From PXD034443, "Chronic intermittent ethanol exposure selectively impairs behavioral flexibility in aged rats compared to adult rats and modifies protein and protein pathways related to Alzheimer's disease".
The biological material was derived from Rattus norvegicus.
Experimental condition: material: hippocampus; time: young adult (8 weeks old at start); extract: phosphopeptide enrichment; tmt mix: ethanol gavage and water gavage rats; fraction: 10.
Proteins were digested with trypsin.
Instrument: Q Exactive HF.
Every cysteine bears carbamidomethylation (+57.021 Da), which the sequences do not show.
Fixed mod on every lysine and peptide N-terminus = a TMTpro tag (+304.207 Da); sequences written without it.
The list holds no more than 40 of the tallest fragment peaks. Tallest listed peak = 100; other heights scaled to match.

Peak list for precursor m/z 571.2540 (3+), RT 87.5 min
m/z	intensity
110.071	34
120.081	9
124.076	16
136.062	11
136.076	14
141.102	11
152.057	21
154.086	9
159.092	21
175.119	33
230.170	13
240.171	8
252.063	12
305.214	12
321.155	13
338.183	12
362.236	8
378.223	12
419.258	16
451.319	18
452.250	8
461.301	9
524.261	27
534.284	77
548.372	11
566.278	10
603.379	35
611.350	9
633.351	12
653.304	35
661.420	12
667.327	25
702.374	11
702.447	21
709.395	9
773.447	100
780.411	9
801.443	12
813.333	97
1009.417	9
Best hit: GGDVS[Phospho]VCEWYR
Chance of being right: 99%
Elemental formula: C65[13C]7H108N17[15N]2O25PS; Error: +0.2 ppm; Explained intensity: 47%; Cleavages seen: 9 of 10; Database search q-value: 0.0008; Observed mass: 1710.740 Da; Residues whose order the peaks leave open: S5-V6
Peak labels: 136.076 = imm(Y), 159.092 = imm(W), 175.119 = y1, 305.214 = intact tag, 321.155 = y2-NH3, 338.183 = y2, 362.236 = b1, 419.258 = b2, 524.261 = y3, 534.284 = b3, 633.351 = b4, 653.304 = y4, 702.374 = b5-H3PO4, 801.443 = b6-H3PO4, 813.333 = y5